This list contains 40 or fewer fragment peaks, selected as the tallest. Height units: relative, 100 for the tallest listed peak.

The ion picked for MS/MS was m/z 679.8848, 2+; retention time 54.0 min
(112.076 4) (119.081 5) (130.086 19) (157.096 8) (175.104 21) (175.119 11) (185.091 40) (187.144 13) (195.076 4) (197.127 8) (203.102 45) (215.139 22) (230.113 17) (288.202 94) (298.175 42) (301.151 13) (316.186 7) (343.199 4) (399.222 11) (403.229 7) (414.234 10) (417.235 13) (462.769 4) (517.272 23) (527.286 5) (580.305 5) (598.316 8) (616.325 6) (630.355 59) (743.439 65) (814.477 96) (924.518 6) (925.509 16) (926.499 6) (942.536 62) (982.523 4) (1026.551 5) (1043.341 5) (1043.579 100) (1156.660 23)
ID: TTITQAIINDLR (99%)
Mods: none; Calculated monoisotopic mass: 1357.7565 Da; Error: -1.1 ppm; Intensity explained: 91%; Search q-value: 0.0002
Peaks accounted for:
175.119 → y1
288.202 → y2
403.229 → y3
517.272 → y4
630.355 → y5
743.439 → y6
814.477 → y7
942.536 → y8
1043.579 → y9
1156.660 → y10
203.102 → b2
316.186 → b3
417.235 → b4
616.325 → b6
924.518 → y8-H2O
925.509 → y8-NH3
462.769 → y8-H2O++
1026.551 → y9-NH3
185.091 → b2-H2O
298.175 → b3-H2O
399.222 → b4-H2O
527.286 → b5-H2O
598.316 → b6-H2O
187.144 → int. TI-CO
197.127 → int. TI-H2O
215.139 → int. TI
230.113 → int. TQ
301.151 → int. TQA
343.199 → int. ITQ
414.234 → int. ITQA

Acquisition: Peptides were produced with trypsin as the protease. The data come from Q Exactive HF.